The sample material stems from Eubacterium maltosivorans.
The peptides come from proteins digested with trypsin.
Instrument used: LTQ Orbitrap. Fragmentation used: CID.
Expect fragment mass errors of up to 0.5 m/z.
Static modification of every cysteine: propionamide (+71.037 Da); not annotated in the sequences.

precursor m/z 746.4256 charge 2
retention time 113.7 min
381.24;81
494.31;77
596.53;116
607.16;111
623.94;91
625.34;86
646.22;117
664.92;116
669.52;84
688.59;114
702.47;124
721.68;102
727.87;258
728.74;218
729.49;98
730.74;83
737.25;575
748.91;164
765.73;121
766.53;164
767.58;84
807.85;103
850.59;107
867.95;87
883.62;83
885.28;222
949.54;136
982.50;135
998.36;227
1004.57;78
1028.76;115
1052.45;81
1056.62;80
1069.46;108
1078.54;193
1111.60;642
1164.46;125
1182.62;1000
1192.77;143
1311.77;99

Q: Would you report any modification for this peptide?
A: Modifications to report: none.

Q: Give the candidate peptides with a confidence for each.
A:
- LSVNEVKDILAKY (confidence 0.99)

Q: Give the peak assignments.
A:
381.24 y3
494.31 y4
607.16 y5
625.34 b6-NH3
646.22 y11^2+
737.25 prec-H2O^2+
850.59 y7
885.28 b8
949.54 y8
998.36 b9
1078.54 y9
1111.60 b10
1182.62 b11
1192.77 y10

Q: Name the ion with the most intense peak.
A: The m/z 1182.62 peak is b11, meaning the first 11 residues (LSVNEVKDILA), charge 1+.

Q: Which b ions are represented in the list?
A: b8, b9, b10 and b11.